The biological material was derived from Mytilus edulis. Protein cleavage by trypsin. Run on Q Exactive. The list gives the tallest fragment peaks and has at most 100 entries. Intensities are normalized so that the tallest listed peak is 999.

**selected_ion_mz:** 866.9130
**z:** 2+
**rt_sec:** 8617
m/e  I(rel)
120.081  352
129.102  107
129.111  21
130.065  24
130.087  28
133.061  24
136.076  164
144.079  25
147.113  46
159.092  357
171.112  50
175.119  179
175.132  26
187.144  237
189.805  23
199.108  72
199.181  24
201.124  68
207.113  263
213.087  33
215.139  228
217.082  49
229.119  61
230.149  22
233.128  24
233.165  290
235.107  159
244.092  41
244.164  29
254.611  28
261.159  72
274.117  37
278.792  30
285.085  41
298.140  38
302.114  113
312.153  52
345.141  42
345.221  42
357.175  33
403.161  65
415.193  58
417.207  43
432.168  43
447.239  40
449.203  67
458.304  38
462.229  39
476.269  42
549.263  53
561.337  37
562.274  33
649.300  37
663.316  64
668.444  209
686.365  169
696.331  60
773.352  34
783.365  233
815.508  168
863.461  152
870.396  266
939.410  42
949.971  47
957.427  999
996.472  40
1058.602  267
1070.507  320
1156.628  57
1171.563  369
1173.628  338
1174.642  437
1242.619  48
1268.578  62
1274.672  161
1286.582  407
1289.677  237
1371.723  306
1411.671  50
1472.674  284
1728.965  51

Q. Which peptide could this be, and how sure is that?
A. FLWDTISSSFSGTER
How sure: 0.99

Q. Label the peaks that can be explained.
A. 120.081 [imm F], 159.092 [imm W], 175.119 [y1+], 187.144 [TI-CO internal], 201.124 [IS internal], 207.113 [SF-CO internal], 215.139 [TI internal], 217.082 [DT internal], 233.165 [a2+], 235.107 [SF internal], 261.159 [b2+], 274.117 [WD-CO internal], 302.114 [WD internal], 403.161 [WDT internal], 447.239 [b3+], 462.229 [y4+], 549.263 [y5+], 562.274 [b4+], 663.316 [b5+], 696.331 [y6+], 783.365 [y7+], 870.396 [y8+], 939.410 [y9-H2O+], 957.427 [y9+], 1070.507 [y10+], 1171.563 [y11+], 1268.578 [y12-H2O+], 1286.582 [y12+], 1411.671 [b13-H2O+], 1472.674 [y13+]

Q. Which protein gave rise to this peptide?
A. ABCA5 (MEDL_57467, A0A8S3UP62), residues 1464 to 1478 (not unique: other genes encoding it, 1).